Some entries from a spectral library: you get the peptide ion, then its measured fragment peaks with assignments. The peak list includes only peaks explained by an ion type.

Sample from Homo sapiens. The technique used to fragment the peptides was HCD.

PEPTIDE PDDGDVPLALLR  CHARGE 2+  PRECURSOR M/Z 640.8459
175.118|7 [y1] / 185.091|11 [a2] / 213.086|16 [b2] /
288.082|3 [internal-DDG] / 288.201|3 [y2] / 328.113|14 [b3] /
367.122|2 [b4-H2O] / 385.134|6 [b4] / 395.264|2 [internal-PLAL] /
401.284|3 [y3] / 403.104|4 [internal-DDGD] / 472.324|5 [y4] /
482.149|13 [b5-H2O] / 500.159|35 [b5] / 571.232|10 [a6] /
581.220|1 [b6-H2O] / 585.405|3 [y5] / 599.228|10 [b6] /
631.835|2 [prec-H2O 2+] / 632.334|2 [prec-NH3 2+] / 665.430|3 [y6-NH3] /
682.457|100 [y6] / 781.524|27 [y7] / 896.551|7 [y8] /
953.571|15 [y9] / 1068.596|29 [y10] / 1165.607|1 [y11-H2O] /
1183.624|26 [y11]
Confidence: 99%

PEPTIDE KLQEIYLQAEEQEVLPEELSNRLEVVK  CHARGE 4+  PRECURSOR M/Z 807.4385
129.103|10 [y1-H2O] / 136.076|34 [Imm-Y] / 147.113|9 [y1] /
201.088|9 [internal-AE] / 227.103|7 [internal-PE] / 240.098|10 [internal-QE-H2O] /
242.150|11 [internal-LQ] / 246.182|8 [y2] / 258.109|16 [internal-QE] /
277.155|6 [internal-IY] / 330.130|6 [internal-AEE] / 345.250|5 [y3] /
356.147|7 [internal-PEE] / 357.179|6 [internal-QEV] / 369.141|12 [internal-EEQ-H2O] /
370.245|6 [b3] / 371.193|6 [internal-LQE] / 387.152|8 [internal-EEQ] /
405.216|6 [internal-YLQ] / 444.764|12 [b7 2+] / 458.188|5 [internal-QAEE] /
499.290|7 [b4] / 508.793|9 [b8 2+] / 544.313|14 [b9 2+] /
608.831|6 [b10 2+] / 612.373|35 [b5] / 706.892|100 [y12 2+] /
763.434|56 [y13 2+] / 775.436|64 [b6] / 801.902|9 [b13 2+] /
812.969|57 [y14 2+] / 868.984|7 [y15-NH3 2+] / 877.491|47 [y15 2+] /
888.521|41 [b7] / 933.010|23 [y16-NH3 2+] / 941.519|44 [y16 2+] /
997.032|11 [y17-H2O 2+] / 1006.042|32 [y17 2+] / 1016.579|31 [b8] /
1062.059|8 [y18-NH3 2+] / 1070.568|25 [y18 2+] / 1087.618|18 [b9] /
1097.572|10 [y19-NH3 2+] / 1106.081|24 [y19 2+] / 1216.656|16 [b10] /
1345.711|7 [b11] / 1412.778|35 [y12] / 1525.855|6 [y13]
Confidence: 99%